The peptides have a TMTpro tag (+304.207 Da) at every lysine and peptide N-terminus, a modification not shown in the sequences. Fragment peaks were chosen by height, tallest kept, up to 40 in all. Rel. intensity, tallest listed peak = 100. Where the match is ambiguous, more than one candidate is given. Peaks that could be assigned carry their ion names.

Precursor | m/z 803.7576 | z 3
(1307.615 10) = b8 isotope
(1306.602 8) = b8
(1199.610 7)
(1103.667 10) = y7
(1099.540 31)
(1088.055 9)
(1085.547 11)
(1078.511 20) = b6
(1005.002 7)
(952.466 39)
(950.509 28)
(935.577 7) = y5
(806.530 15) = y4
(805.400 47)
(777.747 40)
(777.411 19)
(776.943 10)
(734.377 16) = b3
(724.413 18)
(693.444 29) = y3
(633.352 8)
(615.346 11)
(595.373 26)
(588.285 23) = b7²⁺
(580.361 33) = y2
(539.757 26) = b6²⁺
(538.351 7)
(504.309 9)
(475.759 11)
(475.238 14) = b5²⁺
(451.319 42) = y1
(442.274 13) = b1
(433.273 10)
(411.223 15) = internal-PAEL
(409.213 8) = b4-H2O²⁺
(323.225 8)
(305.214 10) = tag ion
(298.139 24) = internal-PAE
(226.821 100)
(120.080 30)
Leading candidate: HYETNEPMPAELIEK
Confidence in the match: 0.99
Monoisotopic mass: 2408.2543 Da
Mass error: -1.4 ppm
Cleavages seen: 11 of 14
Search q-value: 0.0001
Measured neutral mass: 2408.251 Da

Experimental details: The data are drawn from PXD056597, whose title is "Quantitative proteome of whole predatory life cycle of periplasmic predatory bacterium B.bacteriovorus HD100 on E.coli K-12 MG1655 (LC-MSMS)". Organism: Bdellovibrio bacteriovorus HD100. Experimental condition: strain: HD100 and K-12 MG1655; material: cell pellet; genotype: wild type; medium: Ca/HEPES buffer. The proteins had been digested by trypsin. Instrument = Orbitrap Fusion Lumos.